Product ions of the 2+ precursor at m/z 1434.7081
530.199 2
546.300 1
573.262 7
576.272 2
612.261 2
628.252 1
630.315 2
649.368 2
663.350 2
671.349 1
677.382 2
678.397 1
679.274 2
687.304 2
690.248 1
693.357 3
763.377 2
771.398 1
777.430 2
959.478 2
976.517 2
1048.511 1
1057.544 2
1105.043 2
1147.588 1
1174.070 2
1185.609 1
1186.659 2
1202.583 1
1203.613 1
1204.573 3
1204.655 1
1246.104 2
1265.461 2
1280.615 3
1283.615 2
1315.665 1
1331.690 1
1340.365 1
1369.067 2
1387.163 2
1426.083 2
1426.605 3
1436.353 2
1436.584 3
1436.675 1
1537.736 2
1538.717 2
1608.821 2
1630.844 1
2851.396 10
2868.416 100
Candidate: LTYSIVGNQVQGAPASSFVYVNPEDGR, 90%
Molecular formula: C127H194N34O42; Error: -2.6 ppm; Backbone bonds with an ion: 9 of 26; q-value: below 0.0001; Protein's organism: Homo sapiens
Assignments:
573.26 → y5+
677.38 → b6+
687.30 → y6+
959.48 → b9-NH3+
976.52 → b9+
1048.51 → y9+
1185.61 → b11-H2O+
1202.58 → y23++
1203.61 → b11+
1246.10 → y24++
1331.69 → b13+
1537.74 → y14+
2868.42 → precursor+

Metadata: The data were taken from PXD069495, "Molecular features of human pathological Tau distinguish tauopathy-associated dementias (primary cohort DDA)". This one is from Homo sapiens. Conditions of this sample: material: cerebral cortex; clinical group: chronic traumatic encephalopathy; extract: sarkosyl-insoluble fraction. Digested with trypsin. Instrument for these spectra: timsTOF Pro.